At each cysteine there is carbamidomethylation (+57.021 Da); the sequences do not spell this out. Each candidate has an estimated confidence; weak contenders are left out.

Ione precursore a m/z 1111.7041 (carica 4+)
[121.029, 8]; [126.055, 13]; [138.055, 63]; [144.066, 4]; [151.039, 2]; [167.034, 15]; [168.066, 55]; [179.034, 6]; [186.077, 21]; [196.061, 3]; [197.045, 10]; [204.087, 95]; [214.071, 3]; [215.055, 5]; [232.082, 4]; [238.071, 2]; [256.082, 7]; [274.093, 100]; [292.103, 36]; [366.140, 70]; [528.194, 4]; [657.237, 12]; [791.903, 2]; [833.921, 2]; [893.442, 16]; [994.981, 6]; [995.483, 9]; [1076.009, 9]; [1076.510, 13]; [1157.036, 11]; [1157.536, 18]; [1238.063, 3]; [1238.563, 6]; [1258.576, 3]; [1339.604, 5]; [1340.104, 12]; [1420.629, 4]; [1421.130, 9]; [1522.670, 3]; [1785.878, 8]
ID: none found

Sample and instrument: Cleaved with trypsin. Measured on Q Exactive HF-X.